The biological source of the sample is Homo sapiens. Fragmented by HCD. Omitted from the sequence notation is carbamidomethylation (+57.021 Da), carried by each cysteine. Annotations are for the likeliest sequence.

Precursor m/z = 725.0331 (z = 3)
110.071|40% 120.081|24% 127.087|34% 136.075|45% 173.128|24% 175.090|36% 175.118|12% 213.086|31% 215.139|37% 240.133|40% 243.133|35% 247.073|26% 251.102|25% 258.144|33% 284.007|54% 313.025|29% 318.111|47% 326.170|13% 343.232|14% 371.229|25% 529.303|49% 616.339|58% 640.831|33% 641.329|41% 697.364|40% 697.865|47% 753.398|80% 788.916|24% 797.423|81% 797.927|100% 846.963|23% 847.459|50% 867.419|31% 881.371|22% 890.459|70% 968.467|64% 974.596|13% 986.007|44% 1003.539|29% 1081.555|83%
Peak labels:
* 110.071 = immonium H
* 136.075 = immonium Y
* 175.090 = a2
* 175.118 = y1
* 240.133 = VGT-H2O internal
* 247.073 = MD internal
* 258.144 = VGT internal
* 318.111 = b3
* 529.303 = y5
* 616.339 = y6
* 640.831 = y11++
* 641.329 = y11++ M+1
* 697.364 = y12++
* 697.865 = y12++ M+1
* 753.398 = y7
* 788.916 = y14-NH3++
* 797.423 = y14++
* 797.927 = y14++ M+1
* 846.963 = y15++
* 890.459 = y8
* 986.007 = y17++
* 1003.539 = y9
Proposed peptides:
1) AMDYVSIINYLHHSPVGTR - 99%
PTMs: none
Chemical formula: C97H149N27O28S
Precursor mass error: -0.5 ppm
Explained intensity: 62%
Backbone bonds with an ion: 12 of 18
Source protein: Protein O-mannose kinase (POMK, Q9H5K3)